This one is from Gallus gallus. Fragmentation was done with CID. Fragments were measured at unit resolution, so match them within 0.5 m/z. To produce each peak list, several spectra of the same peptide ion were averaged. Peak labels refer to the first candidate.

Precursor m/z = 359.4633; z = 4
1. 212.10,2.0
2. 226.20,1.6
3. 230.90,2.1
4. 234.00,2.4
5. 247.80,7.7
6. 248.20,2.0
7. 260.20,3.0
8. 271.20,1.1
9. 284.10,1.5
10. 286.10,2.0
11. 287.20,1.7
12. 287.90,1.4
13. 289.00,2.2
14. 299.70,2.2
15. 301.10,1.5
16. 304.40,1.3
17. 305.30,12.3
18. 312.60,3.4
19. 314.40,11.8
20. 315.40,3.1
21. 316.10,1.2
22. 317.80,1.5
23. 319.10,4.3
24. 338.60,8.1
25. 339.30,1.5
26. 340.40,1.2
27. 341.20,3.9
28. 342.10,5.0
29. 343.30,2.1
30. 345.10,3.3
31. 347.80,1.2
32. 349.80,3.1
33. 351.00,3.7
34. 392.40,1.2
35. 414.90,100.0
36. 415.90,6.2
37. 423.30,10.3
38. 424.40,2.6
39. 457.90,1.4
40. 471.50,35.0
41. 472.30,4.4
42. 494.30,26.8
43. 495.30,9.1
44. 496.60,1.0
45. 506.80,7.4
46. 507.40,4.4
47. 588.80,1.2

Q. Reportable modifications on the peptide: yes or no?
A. No, there is none to report.

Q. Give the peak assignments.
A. y2 260.20, b9(3+) 338.60, b3 345.10, b7(2+) 414.90, y3 423.30, y3 isotope 424.40, b8(2+) 471.50, y4 494.30, y4 isotope 495.30, b9(2+) 506.80

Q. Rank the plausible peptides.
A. KSERVDLIAYLK
Confidence in the match: 0.99